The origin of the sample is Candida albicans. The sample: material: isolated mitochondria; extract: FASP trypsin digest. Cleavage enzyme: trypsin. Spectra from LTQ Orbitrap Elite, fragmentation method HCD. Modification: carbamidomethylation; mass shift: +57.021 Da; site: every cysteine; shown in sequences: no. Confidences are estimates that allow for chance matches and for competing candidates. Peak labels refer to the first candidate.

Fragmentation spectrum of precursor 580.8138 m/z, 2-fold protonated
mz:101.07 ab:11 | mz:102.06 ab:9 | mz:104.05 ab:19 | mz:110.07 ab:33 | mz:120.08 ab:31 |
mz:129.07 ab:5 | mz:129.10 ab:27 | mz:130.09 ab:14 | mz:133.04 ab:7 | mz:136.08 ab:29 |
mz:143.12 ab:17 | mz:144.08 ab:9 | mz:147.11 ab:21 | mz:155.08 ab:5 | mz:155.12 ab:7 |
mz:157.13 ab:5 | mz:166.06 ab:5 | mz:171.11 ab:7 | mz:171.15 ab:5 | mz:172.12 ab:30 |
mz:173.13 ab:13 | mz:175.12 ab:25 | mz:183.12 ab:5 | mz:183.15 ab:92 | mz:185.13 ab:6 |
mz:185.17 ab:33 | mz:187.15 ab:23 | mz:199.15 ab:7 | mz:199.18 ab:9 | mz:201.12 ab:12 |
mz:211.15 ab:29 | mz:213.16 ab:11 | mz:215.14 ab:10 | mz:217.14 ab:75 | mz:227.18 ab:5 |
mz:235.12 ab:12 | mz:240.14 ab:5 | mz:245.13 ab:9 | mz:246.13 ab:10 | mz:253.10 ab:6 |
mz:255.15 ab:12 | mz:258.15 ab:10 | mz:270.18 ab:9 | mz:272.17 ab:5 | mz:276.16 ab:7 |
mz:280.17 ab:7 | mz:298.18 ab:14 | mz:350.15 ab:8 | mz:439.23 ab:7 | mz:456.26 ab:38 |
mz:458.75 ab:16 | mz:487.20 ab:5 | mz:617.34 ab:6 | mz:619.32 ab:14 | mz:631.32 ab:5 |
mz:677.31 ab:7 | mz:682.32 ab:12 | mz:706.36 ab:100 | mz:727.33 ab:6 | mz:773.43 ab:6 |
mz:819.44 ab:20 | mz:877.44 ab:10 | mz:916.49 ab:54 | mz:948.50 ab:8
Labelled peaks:
706.36: y6
217.14: a2
916.49: y8
456.26: y4
136.08: Y immonium
175.12: y1
819.44: y7
104.05: M immonium
458.75: y8(2+)
619.32: y5
298.18: internal PIS
255.15: y2-17
245.13: b2
439.23: y4-17
280.17: internal PIS-18
272.17: y2
Sequence: MIPISYPSPR (confidence 0.99)
Mods: none | Monoisotopic mass: 1159.6060 Da | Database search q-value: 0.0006 | Protein's organism: Candida albicans | Neutral mass: 1159.613 Da